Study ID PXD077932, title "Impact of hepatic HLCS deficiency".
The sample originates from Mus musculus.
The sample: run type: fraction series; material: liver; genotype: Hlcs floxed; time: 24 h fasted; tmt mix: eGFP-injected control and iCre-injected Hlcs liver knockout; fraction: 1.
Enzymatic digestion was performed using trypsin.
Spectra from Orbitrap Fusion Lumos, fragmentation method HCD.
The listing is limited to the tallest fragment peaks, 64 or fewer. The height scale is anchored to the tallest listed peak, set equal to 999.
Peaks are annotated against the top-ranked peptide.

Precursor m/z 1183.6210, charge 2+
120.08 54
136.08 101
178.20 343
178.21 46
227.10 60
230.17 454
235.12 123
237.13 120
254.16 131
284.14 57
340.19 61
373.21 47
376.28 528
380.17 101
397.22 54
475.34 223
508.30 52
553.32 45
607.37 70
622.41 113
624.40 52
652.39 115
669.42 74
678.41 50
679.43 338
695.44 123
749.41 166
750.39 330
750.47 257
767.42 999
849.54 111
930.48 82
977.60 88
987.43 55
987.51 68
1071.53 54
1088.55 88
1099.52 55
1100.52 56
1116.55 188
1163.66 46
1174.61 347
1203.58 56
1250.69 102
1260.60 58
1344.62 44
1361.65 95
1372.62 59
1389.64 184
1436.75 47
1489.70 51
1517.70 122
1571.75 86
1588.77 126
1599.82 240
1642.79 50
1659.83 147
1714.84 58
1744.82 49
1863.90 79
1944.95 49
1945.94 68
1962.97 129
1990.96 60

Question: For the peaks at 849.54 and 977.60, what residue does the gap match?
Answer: The gap amounts to 128.06; the matching residue is glutamine (Q) at residue mass 128.06.

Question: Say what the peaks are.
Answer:
* 120.08 = imm F
* 136.08 = imm Y
* 230.17 = tag ion
* 237.13 = b2-NH3
* 254.16 = b2
* 284.14 = internal-PW
* 376.28 = y1
* 397.22 = internal-PWL
* 475.34 = y2
* 553.32 = b4
* 622.41 = y3
* 624.40 = a5
* 652.39 = b5
* 679.43 = y4
* 749.41 = b6-H2O
* 750.39 = b6-NH3
* 750.47 = y5
* 767.42 = b6
* 849.54 = y6
* 930.48 = b7
* 977.60 = y7
* 987.51 = b8
* 1088.55 = a9
* 1099.52 = b9-NH3
* 1100.52 = b9-NH3+i
* 1116.55 = b9
* 1163.66 = y9
* 1174.61 = parent-H2O²⁺
* 1203.58 = b10
* 1250.69 = y10
* 1260.60 = b11
* 1361.65 = a12
* 1372.62 = b12-NH3
* 1389.64 = b12
* 1436.75 = y12
* 1489.70 = a13
* 1517.70 = b13
* 1599.82 = y13
* 1714.84 = y14
* 1744.82 = b16
* 1962.97 = a18
* 1990.96 = b18

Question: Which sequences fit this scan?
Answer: RPWLVDYGESGEQVAGFVK[TMT6plex] (99%)